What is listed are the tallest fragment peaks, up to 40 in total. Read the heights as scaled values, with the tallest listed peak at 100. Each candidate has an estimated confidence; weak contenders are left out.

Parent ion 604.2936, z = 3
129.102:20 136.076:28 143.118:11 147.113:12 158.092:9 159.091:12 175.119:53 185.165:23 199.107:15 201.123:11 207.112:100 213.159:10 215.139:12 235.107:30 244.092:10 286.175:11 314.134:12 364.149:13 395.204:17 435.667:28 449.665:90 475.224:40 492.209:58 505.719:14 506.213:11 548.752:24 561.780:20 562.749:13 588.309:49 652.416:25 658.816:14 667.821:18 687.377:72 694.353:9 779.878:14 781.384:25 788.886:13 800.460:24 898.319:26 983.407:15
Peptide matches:
* SFELPDGNIIVIGNER and a calcium ion in place of two protons (+37.947 Da), position not fixed by the fragments (probable, 90%)
Marked peaks: a2+ at 207.112; y6+ at 687.377; y1+ at 175.119; y5+ at 588.309; y4+ at 475.224; b2+ at 235.107; b8+ at 898.319; y7+ at 800.460; int(IV-CO) at 185.165; y12++ at 667.821; y12-H2O++ at 658.816; y14-H2O++ at 779.878; y14++ at 788.886; b3+ at 364.149; int(NE) at 244.092; int(IV) at 213.159; y1-NH3+ at 158.092

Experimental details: Biological source: Phaeodactylum tricornutum. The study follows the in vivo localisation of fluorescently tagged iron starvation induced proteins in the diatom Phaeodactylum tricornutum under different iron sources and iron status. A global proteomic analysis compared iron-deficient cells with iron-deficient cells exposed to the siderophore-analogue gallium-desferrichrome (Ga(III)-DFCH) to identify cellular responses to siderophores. Sample details: material: cells. The protease here was trypsin. Instrument: Q Exactive Plus.